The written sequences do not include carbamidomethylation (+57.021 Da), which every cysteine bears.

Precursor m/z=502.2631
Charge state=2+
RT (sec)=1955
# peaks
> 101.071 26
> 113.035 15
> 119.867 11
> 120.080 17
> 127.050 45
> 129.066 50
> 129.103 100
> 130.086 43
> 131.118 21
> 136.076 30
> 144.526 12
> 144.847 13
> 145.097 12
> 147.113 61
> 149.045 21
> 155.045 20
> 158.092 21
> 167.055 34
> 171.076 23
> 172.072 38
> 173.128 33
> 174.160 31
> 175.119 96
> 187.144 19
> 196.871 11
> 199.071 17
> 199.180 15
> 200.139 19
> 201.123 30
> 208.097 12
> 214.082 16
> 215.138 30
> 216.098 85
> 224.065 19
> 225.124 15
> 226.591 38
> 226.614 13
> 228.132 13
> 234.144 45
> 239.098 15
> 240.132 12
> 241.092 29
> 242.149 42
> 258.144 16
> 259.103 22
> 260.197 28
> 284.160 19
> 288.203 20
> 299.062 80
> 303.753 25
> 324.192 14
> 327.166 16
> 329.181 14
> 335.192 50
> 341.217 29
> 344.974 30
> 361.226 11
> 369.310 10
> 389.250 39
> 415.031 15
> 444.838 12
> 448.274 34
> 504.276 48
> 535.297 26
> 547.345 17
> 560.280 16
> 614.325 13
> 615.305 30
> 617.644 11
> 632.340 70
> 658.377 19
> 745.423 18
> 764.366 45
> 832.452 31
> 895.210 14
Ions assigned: imm(Q) at 101.071, b(2)-NH3 at 155.045, y(1)-NH3 at 158.092, b(2) at 172.072, y(1) at 175.119, b(3)-H2O at 241.092, b(3) at 259.103, y(2) at 288.203, int SLQ at 329.181, y(3) at 389.250, y(4) at 504.276, y(5)-H2O at 614.325, y(5)-NH3 at 615.305, y(5) at 632.340, y(6) at 745.423, y(7) at 832.452
Interpretation: GNSLQDTLR
Chance of being right: 99%
Molecular formula: C40H70N14O16
Monoisotopic mass: 1002.5094 Da
Explained intensity: 25%
Backbone bonds with an ion: 7 of 8
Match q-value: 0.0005

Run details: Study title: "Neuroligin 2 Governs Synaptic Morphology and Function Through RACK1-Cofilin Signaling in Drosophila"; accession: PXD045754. Organism(s): Drosophila melanogaster. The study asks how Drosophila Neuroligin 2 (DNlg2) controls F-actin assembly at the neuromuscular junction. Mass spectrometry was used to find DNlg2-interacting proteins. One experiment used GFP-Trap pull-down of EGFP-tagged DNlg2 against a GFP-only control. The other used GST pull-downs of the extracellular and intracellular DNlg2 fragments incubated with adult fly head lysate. Sample details: extract: affinity pull-down. Digested with trypsin. Mass spectrometer Q Exactive, fragmentation HCD.